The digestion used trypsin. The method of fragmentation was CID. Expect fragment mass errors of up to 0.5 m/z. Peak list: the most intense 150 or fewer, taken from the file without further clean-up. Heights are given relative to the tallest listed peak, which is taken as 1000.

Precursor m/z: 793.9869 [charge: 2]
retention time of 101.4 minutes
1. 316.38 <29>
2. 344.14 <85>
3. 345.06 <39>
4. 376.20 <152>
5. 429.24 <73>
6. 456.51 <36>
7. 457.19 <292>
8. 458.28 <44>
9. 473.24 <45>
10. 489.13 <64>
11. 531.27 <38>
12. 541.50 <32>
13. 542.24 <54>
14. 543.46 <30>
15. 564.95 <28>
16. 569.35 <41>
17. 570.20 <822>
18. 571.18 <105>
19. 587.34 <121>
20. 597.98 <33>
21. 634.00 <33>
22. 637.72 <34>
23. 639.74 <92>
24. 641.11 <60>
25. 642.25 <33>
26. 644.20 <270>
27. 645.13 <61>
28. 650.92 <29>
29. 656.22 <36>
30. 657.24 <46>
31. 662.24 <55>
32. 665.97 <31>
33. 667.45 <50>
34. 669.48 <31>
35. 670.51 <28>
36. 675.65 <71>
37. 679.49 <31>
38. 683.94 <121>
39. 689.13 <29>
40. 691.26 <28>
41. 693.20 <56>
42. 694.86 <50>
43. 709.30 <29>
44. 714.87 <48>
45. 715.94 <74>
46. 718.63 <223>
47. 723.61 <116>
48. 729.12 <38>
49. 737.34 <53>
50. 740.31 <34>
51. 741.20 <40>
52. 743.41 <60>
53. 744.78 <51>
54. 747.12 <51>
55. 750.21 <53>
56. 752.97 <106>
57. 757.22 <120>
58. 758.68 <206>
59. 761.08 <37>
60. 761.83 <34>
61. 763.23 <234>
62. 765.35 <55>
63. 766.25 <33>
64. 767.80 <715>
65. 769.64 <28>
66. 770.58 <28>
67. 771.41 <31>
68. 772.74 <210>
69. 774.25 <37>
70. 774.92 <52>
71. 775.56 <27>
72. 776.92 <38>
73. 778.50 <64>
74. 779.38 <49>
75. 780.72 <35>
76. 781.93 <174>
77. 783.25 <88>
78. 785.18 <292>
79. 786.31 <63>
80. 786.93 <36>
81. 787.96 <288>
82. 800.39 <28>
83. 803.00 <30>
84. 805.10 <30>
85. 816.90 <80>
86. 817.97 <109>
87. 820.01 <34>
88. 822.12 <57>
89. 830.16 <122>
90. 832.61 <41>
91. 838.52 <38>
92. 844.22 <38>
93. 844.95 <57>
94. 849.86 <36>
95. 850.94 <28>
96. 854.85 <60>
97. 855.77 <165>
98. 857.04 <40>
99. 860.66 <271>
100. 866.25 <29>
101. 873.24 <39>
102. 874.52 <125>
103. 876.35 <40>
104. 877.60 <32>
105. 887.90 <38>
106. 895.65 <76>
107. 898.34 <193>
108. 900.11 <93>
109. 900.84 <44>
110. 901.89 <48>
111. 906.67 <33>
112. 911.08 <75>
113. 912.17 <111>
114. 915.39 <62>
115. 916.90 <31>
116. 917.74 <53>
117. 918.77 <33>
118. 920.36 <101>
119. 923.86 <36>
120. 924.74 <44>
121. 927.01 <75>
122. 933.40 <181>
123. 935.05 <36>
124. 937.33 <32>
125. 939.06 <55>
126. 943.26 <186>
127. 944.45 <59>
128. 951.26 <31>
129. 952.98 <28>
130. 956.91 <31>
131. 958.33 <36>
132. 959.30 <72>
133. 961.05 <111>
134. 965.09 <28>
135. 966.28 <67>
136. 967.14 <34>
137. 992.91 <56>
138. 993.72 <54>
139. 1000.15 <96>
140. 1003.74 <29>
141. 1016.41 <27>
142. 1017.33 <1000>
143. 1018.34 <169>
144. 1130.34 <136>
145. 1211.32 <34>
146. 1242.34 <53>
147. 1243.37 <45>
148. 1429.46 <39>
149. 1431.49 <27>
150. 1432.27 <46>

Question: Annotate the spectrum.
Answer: y1 +K(tmt) = 376.20; y3 +PN = 587.34; y4 +G = 644.20; y5 +L = 757.22; y6 +Y = 920.36; y7 +P = 1017.33; y8 +L = 1130.34; b1 +(tmt)-N = 344.14; b2 +L = 457.19; b3 +L = 570.20; b5 +PY = 830.16; b6 +L = 943.26; a3 = 542.24; b2 iso1 = 458.28; b3 iso1 = 571.18; y4 iso1 = 645.13; b6 iso1 = 944.45; y7 iso1 = 1018.34

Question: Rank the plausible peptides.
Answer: (tmt)-NLLPYLGPNK(tmt) (high, 99%)

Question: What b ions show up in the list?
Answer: b1, b2, b3, b5 and b6.

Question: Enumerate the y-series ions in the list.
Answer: y1, y3, y4, y5, y6, y7 and y8.

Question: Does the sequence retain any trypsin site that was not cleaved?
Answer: No.

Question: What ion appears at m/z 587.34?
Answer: m/z 587.34 is due to y3, that is, the last 3 residues (PNK), charge 1+.